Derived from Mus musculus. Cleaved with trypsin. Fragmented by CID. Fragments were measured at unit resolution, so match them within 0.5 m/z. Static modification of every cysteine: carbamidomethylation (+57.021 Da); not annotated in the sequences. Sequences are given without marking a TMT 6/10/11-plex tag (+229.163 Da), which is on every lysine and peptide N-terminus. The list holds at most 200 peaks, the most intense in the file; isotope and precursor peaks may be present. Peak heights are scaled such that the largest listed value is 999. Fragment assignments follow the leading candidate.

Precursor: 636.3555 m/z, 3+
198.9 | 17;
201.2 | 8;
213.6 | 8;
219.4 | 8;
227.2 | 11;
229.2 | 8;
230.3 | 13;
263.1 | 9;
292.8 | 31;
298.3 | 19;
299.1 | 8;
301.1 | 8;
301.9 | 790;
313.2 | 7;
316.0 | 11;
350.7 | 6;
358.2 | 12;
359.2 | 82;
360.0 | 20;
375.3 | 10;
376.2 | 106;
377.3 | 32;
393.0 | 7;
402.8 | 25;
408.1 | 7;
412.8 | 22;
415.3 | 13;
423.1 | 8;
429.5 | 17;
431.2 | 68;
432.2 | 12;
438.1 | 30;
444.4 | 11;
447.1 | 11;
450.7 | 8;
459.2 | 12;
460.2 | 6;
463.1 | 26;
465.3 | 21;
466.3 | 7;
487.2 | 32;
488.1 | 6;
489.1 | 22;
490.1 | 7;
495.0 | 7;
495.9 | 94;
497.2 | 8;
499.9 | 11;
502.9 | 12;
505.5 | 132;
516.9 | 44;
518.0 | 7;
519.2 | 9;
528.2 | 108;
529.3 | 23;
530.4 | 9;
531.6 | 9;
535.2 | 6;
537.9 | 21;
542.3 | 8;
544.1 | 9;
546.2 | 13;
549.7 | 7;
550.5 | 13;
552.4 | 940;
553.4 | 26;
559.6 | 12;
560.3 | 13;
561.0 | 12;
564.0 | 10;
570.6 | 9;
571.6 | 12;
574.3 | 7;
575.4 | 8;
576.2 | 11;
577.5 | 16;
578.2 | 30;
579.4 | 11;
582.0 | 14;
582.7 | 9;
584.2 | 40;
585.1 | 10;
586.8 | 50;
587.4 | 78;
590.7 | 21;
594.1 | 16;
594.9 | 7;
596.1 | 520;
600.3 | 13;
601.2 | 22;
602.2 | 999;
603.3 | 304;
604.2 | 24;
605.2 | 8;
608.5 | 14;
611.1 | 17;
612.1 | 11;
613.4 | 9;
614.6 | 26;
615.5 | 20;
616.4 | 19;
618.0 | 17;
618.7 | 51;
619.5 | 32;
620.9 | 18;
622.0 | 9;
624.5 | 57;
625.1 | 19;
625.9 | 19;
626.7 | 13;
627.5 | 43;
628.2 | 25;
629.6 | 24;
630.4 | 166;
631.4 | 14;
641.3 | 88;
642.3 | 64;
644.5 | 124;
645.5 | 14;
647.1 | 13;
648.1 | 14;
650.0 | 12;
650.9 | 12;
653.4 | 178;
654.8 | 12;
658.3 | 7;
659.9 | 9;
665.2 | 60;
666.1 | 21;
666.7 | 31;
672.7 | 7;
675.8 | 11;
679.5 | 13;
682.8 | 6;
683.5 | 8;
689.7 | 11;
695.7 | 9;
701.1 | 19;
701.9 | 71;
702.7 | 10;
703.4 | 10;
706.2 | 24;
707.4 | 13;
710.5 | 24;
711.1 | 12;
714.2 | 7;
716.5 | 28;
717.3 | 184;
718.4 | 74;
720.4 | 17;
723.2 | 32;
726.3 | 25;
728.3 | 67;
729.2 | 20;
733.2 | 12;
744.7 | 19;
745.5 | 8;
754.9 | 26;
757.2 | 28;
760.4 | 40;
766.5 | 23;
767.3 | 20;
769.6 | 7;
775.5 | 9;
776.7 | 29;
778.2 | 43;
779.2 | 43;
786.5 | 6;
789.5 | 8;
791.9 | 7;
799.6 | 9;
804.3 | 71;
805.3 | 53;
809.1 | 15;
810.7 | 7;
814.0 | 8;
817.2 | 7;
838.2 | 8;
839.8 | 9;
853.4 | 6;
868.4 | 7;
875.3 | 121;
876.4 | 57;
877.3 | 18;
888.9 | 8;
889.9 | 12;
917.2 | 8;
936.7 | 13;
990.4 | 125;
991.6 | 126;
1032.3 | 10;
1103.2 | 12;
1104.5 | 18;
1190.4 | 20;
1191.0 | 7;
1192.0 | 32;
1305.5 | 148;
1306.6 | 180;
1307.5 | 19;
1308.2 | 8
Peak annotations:
376.2,y1 +K
602.2,y3 +PE
301.9,y3++
717.3,y4 +D
804.3,y5 +S
516.9,y7++ +DL
528.2,b3 +QGI
641.3,b4 +L
728.3,b5 +S
875.3,b6 +F
990.4,b7 +D
495.9,b7++
552.4,b8++ +L
596.1,b9++ +S
1305.5,b10 +D
653.4,b10++
701.9,b11++ +P
586.8,b9-H2O++
644.5,b10-H2O++
359.2,y1-NH3 or y4++
630.4,precursor-H2O+++
377.3,y1 M+1
529.3,b3 M+1
603.3,y3 M+1
718.4,y4 M+1
729.2,b5 M+1
876.4,b6 M+1
Possible peptides:
1. QGILSFDLSDPEK | 0.99
Mass error: -0.3 ppm | Share of listed intensity explained: 63% | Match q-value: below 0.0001 | Protein: Trafficking protein particle complex subunit 11 (Trappc11, B2RXC1) | Residues: 399-411 | Residues whose order the peaks leave open: Q1-I3